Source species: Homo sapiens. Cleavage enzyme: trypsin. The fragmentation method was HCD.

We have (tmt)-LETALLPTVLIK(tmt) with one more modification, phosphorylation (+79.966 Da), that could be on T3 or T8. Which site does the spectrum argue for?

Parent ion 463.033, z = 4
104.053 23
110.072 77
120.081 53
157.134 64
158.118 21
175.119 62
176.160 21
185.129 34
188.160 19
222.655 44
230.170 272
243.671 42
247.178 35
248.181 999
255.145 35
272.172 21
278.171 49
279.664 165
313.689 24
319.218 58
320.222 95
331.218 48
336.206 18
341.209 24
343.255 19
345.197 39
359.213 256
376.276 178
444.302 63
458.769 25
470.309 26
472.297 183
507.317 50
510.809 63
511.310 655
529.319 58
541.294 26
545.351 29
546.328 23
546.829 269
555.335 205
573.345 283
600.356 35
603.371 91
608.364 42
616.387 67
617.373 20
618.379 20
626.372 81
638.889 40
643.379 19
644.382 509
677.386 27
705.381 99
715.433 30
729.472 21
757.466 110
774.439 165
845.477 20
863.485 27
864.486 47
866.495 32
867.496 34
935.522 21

For b3 at 573.345, b4 at 644.382 and b5 at 757.466, T8 gives a match and placement on T3 gives none. Site assignment: T8 ((tmt)-LETALLPT(ph)VLIK(tmt)).

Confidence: 0.90
Matched peaks:
  230.170 intact tag
  343.255 b1
  376.276 y1
  444.302 a2
  472.297 b2
  545.351 a3
  555.335 b3-H2O
  573.345 b3
  616.387 a4
  626.372 b4-H2O
  644.382 b4
  729.472 a5
  757.466 b5